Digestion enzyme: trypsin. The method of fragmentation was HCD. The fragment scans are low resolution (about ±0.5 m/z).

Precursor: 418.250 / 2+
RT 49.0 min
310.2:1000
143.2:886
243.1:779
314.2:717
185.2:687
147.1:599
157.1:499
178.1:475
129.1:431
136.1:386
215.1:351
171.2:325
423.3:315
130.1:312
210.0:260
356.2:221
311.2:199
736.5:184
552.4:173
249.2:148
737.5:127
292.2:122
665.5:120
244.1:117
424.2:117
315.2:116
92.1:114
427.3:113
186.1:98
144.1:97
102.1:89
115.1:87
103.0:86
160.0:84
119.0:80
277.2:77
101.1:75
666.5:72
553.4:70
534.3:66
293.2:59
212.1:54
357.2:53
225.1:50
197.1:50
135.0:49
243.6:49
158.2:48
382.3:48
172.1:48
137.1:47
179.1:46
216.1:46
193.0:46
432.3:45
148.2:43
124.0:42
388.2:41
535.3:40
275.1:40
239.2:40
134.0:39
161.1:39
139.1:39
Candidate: VALELYK
How sure: 0.99
Molecular formula: C40H66N8O11
Calculated mass: 834.4851 Da
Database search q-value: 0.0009
Neutral mass: 834.485 Da
Residues whose order the peaks leave open: none
Peaks accounted for: 147.1 is y_1, 310.2 is y_2, 423.3 is y_3, 552.4 is y_4, 665.5 is y_5, 736.5 is y_6, 171.2 is b_2, 129.1 is y_1-H2O, 292.2 is y_2-H2O, 534.3 is y_4-H2O, 143.2 is a_2, 136.1 is imm. Y, 424.2 is y_3 isotope, 553.4 is y_4 isotope